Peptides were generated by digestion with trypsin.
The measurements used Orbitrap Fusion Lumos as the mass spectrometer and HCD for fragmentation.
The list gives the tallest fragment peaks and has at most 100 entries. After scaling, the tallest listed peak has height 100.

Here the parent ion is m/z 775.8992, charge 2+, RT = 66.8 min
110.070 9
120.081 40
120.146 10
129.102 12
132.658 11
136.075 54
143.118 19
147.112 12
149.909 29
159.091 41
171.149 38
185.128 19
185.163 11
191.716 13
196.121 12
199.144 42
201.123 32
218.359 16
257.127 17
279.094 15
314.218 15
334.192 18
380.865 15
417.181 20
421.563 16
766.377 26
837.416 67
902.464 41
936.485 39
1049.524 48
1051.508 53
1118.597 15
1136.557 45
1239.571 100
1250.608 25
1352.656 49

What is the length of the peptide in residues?
14 residues in total.

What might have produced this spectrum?
1. VVIGMDVAASEFFR(+10), probability 99%

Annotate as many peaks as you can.
1239.571  y11
837.416  y7
1051.508  y9
1352.656  y12
199.144  b2
120.081  F immonium
936.485  y8
171.149  a2
766.377  y6
417.181  IGMD internal
185.128  y1

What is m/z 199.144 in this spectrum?
m/z: 199.144 | Ion: b2 | Description: the first 2 residues (VV), charge 1+

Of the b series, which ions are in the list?
b2.